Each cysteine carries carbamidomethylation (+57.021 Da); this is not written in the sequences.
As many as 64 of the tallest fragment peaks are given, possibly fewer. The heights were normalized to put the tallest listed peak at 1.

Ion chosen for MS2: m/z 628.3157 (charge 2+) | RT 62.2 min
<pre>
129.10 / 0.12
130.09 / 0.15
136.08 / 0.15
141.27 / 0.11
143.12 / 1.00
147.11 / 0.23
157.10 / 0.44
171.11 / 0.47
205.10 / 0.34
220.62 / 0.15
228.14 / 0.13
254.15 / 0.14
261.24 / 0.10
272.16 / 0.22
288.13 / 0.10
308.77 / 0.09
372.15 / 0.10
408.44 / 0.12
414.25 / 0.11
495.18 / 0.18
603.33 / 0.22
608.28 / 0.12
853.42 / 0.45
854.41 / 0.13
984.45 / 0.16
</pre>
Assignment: AVTMSYEDLVK 0.99
Matched intensity: 60%
Cleavages seen: 5 of 10
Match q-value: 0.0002
Precursor neutral mass: 1254.617 Da
Annotated peaks: {"y1": 147.11, "y5": 603.33, "y7": 853.42, "y8": 984.45, "b2": 171.11, "b3": 272.16, "y1-H2O": 129.10, "y1-NH3": 130.09, "b3-H2O": 254.15, "a2": 143.12, "immonium Y": 136.08}

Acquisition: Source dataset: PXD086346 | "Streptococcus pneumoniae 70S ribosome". The origin of the sample is Streptococcus pneumoniae TIGR4. Sample conditions: strain: TIGR4; material: purified 70S ribosome; extract: in-gel trypsin digest, three gel slices. enzyme=trypsin. The peptides were measured on Q Exactive HF.